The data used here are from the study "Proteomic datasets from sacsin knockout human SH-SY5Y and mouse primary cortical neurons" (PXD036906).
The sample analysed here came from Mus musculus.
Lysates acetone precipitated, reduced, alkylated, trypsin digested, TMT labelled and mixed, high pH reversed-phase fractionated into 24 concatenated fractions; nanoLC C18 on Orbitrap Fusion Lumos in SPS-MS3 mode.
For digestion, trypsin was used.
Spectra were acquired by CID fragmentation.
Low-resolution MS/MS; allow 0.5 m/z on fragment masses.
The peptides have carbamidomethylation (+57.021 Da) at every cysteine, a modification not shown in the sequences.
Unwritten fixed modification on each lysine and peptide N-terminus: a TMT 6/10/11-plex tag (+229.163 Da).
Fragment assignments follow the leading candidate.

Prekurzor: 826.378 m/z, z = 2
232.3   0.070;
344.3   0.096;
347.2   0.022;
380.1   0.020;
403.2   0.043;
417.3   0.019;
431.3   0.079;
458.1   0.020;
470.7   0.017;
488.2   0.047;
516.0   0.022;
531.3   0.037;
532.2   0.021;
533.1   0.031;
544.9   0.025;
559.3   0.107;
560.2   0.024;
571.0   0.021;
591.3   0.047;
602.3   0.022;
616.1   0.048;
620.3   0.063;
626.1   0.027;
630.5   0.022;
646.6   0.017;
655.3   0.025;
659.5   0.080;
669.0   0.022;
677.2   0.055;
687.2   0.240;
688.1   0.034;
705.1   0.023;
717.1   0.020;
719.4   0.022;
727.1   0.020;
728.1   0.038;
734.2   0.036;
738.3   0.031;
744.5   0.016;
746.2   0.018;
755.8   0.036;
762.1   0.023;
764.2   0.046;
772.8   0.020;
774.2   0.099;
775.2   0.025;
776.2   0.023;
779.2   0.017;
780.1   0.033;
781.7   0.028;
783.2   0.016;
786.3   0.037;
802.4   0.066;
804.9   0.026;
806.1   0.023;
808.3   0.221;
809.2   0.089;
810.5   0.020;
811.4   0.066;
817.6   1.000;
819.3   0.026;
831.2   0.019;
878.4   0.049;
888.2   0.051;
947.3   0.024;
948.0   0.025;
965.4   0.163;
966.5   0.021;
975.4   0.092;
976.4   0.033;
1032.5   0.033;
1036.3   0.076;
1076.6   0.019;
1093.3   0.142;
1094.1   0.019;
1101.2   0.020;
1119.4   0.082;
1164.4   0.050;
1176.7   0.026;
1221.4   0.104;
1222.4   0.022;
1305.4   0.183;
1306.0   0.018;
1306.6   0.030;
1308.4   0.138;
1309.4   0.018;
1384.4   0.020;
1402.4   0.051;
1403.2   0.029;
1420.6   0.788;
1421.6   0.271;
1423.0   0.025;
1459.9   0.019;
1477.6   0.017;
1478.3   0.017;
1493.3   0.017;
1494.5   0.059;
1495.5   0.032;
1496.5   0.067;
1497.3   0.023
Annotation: 347.2 y3+; 533.1 y5+; 620.3 y6+; 677.2 y7+; 764.2 y8+; 878.4 y10+; 965.4 y11+; 1036.3 y12+; 1093.3 y13+; 1164.4 y14+; 1221.4 y15+; 1308.4 y16+; 344.3 b1+; 431.3 b2+; 488.2 b3+; 559.3 b4+; 616.1 b5+; 687.2 b6+; 774.2 b7+; 975.4 b10+; 1032.5 b11+; 1119.4 b12+; 1305.4 b14+; 1420.6 b15+; 1477.6 b16+; 1402.4 b15-H2O+; 403.2 a2+; 531.3 a4+; 817.6 p-H2O++; 560.2 b4+ isotope; 688.1 b6+ isotope; 775.2 b7+ isotope; 966.5 y11+ isotope; 976.4 b10+ isotope; 1222.4 y15+ isotope; 1309.4 y16+ isotope; 1421.6 b15+ isotope
Match: NSGAGASGGSGSGEN(+0.98)GR, probability 0.99
Molecular formula: C59[13C]4H103N22[15N]O29; Theoretical neutral mass: 1650.7397 Da; Intensity explained: 68%; Cleavages seen: 14 of 16; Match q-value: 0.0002; From protein: Glutamate receptor 1 (Gria1, P23818); Protein's organism: Mus musculus; Measured neutral mass: 1650.741 Da; Residues whose order the peaks leave open: G13-E14